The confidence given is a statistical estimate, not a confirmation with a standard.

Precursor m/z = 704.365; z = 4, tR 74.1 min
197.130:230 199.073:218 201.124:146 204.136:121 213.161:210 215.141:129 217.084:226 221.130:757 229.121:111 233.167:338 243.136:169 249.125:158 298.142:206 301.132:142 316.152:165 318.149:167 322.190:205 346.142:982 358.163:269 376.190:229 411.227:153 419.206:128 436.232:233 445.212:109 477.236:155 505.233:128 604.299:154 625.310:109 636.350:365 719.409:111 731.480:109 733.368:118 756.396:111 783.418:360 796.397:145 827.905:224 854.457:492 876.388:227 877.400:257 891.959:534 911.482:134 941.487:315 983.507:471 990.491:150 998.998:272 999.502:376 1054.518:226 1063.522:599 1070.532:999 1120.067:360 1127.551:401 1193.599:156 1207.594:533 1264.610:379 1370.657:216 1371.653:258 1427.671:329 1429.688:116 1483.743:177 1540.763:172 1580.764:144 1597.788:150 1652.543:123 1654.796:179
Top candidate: LVDTFLEDVK(cam)NLYHSEAFSINFR 0.20; or LVDTFLEDVKNLYH(cam)SEAFSINFR 0.20
Neutral mass: 2813.431 Da
Annotated peaks for the first candidate: internal-DT-H2O at 199.07, internal-SI at 201.12, b_2 at 213.16, internal-LE-CO at 215.14, internal-DT at 217.08, internal-TF-CO at 221.13, internal-LE at 243.14, internal-TF at 249.13, internal-VDT-H2O at 298.14, internal-YH at 301.13, internal-VDT at 316.15, y_2 at 322.19, internal-LED at 358.16, b_4-H2O at 411.23, y_3-NH3 at 419.21, y_3 at 436.23, internal-DTFL at 477.24, internal-FLED at 505.23, y_10^2 at 604.30, y_5 at 636.35, y_12-H2O^2 at 733.37, y_6 at 783.42, y_7 at 854.46, y_14^2 at 891.96, y_15^2 at 941.49, y_8 at 983.51, y_16-NH3^2 at 990.49, y_16^2 at 999.00, y_16^2+i at 999.50, y_17-H2O^2 at 1054.52, y_17^2 at 1063.52, y_9 at 1070.53, y_18^2 at 1120.07, y_19^2 at 1193.60, y_10 at 1207.59, y_11 at 1370.66, y_11+i at 1371.65, y_12 at 1483.74, y_13-NH3 at 1580.76, y_13 at 1597.79

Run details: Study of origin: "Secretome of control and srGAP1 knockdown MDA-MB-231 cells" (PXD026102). Organism: Homo sapiens. Conditions of this sample: strain: MDA-MB-231; material: conditioned medium (secretome); health: breast cancer; time: 48 h conditioning. The digestion used trypsin. Instrument | Q Exactive HF.